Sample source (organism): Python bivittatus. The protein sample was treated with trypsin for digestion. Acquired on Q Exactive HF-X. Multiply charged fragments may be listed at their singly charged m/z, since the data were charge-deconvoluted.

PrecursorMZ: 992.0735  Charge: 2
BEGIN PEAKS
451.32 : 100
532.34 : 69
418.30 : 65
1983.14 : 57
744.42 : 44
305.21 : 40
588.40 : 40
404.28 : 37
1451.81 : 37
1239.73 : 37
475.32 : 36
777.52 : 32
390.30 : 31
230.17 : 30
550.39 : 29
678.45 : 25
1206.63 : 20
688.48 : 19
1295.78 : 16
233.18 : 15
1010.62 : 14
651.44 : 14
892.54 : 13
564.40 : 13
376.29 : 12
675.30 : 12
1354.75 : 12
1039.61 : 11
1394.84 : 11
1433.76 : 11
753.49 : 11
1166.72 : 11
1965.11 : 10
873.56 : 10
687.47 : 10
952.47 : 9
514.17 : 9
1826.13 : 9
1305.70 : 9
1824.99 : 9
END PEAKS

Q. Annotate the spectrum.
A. cleaved tag at 305.21, a1 at 390.30, b1 at 418.30, y1 at 451.32, b2 at 532.34, y2 at 550.39, PN(deam)SLFD internal at 675.30, y3 at 678.45, b4 at 744.42, y4 at 777.52, y5 at 892.54, y6 at 1039.61, b8 at 1206.63, y8 at 1239.73, b9 at 1305.70, y9 at 1354.75, b10 at 1433.76, y10 at 1451.81, precursor at 1983.14

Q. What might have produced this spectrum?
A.
1. (tmtpro)-INPN(deam)SLFDVQVK(tmtpro) (confidence 0.99)